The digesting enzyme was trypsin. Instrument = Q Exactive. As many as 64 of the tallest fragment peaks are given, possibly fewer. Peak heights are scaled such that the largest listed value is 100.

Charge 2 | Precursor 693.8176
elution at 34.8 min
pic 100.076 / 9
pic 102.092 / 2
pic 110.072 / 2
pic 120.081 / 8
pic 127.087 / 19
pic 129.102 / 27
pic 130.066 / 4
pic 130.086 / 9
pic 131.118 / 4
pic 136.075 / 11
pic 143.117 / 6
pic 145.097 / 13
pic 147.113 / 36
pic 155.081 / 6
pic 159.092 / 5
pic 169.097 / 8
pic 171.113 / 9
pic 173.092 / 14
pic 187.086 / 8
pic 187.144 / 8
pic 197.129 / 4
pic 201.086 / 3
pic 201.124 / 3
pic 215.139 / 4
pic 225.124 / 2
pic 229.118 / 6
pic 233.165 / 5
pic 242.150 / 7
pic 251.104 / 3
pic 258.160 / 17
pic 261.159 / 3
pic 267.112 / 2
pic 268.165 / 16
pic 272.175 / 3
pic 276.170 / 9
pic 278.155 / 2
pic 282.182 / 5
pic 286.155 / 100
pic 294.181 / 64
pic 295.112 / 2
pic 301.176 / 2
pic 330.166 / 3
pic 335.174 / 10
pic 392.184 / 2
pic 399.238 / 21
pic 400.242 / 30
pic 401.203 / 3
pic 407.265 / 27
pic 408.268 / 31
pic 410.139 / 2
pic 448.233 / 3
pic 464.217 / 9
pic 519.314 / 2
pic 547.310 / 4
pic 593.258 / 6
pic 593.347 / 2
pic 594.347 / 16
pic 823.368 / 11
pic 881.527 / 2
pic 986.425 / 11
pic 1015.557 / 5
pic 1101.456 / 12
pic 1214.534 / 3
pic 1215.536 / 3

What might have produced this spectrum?
- ATLDYMVEEGMK - 99%

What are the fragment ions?
- y1, 147.113
- y1-H2O, 129.102
- b3-H2O, 268.165
- b2, 173.092
- a2, 145.097
- y9, 1101.456
- Imm-Y, 136.075
- y8, 986.425
- y7, 823.368
- y3, 335.174
- y4, 464.217
- y1-NH3, 130.086
- b2-H2O, 155.081
- y5, 593.258
- y10 isotope, 1215.536
- y10, 1214.534
- b4, 401.203
- internal-TLD, 330.166
- y2, 278.155
- internal-LDY, 392.184
- internal-DYM, 410.139

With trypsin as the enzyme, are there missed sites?
No site was missed.

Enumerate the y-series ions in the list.
y1, y2, y3, y4, y5, y7, y8, y9 and y10.

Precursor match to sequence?
From the calculated m/z, 693.8176, an error of 0.0 ppm follows.

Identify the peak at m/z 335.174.
m/z 335.174 is identified as y3, representing the last 3 residues (GMK), charge 1+.